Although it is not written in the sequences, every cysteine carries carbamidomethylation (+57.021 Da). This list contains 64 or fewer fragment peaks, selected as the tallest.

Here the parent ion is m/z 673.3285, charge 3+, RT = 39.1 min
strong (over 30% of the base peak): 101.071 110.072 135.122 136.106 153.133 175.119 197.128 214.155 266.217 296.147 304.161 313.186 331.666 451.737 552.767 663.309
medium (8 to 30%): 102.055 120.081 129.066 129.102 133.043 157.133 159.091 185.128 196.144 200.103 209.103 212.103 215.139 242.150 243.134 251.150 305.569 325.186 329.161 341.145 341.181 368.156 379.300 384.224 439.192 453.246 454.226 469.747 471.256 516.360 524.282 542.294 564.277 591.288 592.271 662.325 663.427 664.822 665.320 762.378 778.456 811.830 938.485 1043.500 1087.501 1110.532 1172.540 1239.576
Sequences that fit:
  QLTEHAVEGDCDFHILK[Label:13C(6)] 99%
Formula: C81[13C]6H134N24O29S; Theoretical neutral mass: 2016.9671 Da; Error: -1.7 ppm; Backbone bonds with an ion: 10 of 16; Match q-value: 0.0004; Order not fixed by the main ion series: Q1-L2, T3-V7, G9-D10
Ion assignments:
a1	101.071
Imm-E	102.055
Imm-H	110.072
Imm-F	120.081
Imm-C(cam)	133.043
y1-H2O	135.122
y1-NH3	136.106
y1	153.133
LT-H2O internal	197.128
HA internal	209.103
a2	214.155
LT internal	215.139
b2	242.150
HI internal	251.150
y2	266.217
b5-H2O²⁺	296.147
b3-H2O	325.186
b6-H2O²⁺	331.666
TEH internal	368.156
y3	379.300
TEHA internal	439.192
b4-H2O	454.226
y7²⁺	469.747
y4	516.360
b5-H2O	591.288
b5-NH3	592.271
b6-H2O	662.325
b6-NH3	663.309
y5	663.427
b7-NH3	762.378
y6	778.456
b14-NH3²⁺	811.830
y7	938.485
y9	1110.532
y10	1239.576

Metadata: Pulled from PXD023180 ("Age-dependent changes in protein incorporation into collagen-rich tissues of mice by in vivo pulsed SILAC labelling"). The sample comes from Mus musculus. Bone/cartilage: DTT/IAA, 4 M GuHCl, trypsin; plasma and cryomilled skin: urea/SDS extraction, methanol/chloroform precipitation, trypsin; C18 SPE. Nano-LC (50 cm EASY-Spray, 60 min gradient) on Orbitrap Fusion Lumos or Q Exactive HF. The sample: treatment: pulsed SILAC heavy lysine diet. Protease for the digest: trypsin. Note that fragmentation was by HCD.